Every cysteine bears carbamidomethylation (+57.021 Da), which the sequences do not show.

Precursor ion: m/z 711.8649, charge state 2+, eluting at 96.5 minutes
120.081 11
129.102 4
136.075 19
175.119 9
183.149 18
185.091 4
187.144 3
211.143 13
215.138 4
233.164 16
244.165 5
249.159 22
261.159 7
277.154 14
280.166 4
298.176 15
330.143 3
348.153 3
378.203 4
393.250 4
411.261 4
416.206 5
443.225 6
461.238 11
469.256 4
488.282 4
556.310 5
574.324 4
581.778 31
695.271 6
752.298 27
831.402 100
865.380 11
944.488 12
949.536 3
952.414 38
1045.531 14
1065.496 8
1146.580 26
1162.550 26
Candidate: LYTTLPMDEIAR
Confidence: firm
Could also be: none
Elemental formula: C63H103N15O20S | Precursor mass error: -5.1 ppm | Intensity explained: 53% | Bond coverage: 6 of 11 | Precursor neutral mass: 1421.715 Da
Labelled peaks:
120.081 11 none
129.102 4 none
136.075 19 immonium Y
175.119 9 y1
183.149 18 int. LP-CO
185.091 4 none
187.144 3 int. TL-CO
211.143 13 int. LP
215.138 4 int. TL
233.164 16 none
244.165 5 none
249.159 22 a2
261.159 7 none
277.154 14 b2
280.166 4 none
298.176 15 none
330.143 3 none
348.153 3 none
378.203 4 b3
393.250 4 none
411.261 4 none
416.206 5 y7²⁺
443.225 6 none
461.238 11 b4-H2O
469.256 4 none
488.282 4 y4
556.310 5 none
574.324 4 b5-H2O
581.778 31 none
695.271 6 none
752.298 27 none
831.402 100 y7
865.380 11 none
944.488 12 y8
949.536 3 none
952.414 38 none
1045.531 14 y9
1065.496 8 none
1146.580 26 y10
1162.550 26 none

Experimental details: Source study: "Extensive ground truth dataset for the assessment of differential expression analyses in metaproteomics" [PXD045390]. enzyme=trypsin. MS2 spectra: HCD, acquired on Orbitrap Exploris 480.